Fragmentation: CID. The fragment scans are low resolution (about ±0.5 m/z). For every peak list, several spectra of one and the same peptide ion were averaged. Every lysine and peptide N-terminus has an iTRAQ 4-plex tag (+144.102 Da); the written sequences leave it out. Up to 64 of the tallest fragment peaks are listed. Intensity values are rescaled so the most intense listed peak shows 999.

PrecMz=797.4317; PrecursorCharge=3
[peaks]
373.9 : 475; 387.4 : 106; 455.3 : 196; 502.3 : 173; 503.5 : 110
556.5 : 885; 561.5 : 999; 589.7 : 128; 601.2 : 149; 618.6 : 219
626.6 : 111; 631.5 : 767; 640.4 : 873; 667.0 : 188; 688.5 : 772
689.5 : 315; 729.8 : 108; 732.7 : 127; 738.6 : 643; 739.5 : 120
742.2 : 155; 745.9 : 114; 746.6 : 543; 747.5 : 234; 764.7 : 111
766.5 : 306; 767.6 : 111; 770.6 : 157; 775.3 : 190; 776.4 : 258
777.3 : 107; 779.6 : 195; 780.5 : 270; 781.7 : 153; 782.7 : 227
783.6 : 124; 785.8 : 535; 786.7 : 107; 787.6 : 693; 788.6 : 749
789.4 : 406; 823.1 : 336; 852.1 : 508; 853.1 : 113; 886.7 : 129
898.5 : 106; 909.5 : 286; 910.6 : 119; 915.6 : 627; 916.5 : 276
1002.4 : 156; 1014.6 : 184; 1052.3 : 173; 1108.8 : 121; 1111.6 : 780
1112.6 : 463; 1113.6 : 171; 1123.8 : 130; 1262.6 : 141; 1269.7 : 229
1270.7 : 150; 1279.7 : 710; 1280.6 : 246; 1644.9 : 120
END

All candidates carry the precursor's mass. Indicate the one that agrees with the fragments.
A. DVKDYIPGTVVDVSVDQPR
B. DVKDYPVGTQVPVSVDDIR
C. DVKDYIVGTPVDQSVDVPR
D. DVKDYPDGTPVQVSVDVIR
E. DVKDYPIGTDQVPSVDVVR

D
Matching b and y ions: 13 for A, 11 for B, 19 for C, 27 for D and 10 for E.

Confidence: confident
Peak identities:
- 373.9: b4 2+
- 387.4: y3
- 455.3: b5 2+
- 502.3: y4
- 556.5: y10 2+
- 561.5: b7 2+
- 626.6: y12-H2O 2+
- 631.5: b3
- 640.4: b9 2+
- 688.5: y6
- 689.5: y6 13C
- 738.6: b11 2+
- 746.6: b4
- 747.5: b4 13C
- 787.6: y7
- 823.1: y15 2+
- 852.1: b13 2+
- 886.7: b14-H2O 2+
- 898.5: y8-NH3
- 909.5: b5
- 910.6: b5 13C
- 915.6: y8
- 916.5: y8 13C
- 1014.6: y9
- 1052.3: b17 2+
- 1108.8: b18 2+
- 1111.6: y10
- 1112.6: y10 13C
- 1262.6: b9-NH3
- 1269.7: y12
- 1270.7: y12 13C
- 1279.7: b9
- 1280.6: b9 13C
- 1644.9: y15